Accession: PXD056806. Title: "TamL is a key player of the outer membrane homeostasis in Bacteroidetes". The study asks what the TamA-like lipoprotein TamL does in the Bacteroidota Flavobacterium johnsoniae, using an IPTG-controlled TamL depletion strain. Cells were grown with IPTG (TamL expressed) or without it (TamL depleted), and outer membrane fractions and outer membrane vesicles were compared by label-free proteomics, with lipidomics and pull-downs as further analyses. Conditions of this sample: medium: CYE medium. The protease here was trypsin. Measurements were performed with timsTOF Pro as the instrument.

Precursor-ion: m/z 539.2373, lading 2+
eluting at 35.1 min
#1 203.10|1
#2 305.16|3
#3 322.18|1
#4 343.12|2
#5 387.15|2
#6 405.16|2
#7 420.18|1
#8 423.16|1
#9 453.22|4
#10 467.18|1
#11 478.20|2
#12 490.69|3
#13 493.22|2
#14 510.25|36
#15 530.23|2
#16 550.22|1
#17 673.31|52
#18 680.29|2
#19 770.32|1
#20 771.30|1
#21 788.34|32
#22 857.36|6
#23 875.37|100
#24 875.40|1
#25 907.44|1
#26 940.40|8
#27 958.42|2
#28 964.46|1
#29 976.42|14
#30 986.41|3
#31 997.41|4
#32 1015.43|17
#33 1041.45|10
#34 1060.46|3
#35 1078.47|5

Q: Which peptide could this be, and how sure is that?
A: TTSDYGMFR [confident, 99%]

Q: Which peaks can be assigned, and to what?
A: 875.37 [y7], 673.31 [y5], 510.25 [y4], 788.34 [y6], 976.42 [y8], 857.36 [y7-18], 453.22 [y3], 305.16 [y2-17], 958.42 [y8-18], 530.23 [precursor-18^2+], 387.15 [b4-18], 405.16 [b4], 493.22 [y4-17], 550.22 [b5-18], 771.30 [y6-17], 467.18 [internal TSDY], 322.18 [y2], 770.32 [y6-18], 203.10 [b2]

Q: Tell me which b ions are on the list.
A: b2 and b4.

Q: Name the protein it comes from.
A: TonB-dependent receptor (BKM63_07250, A0A1J7BVF0), residues 258 to 266 (not unique: other genes encoding it, 1).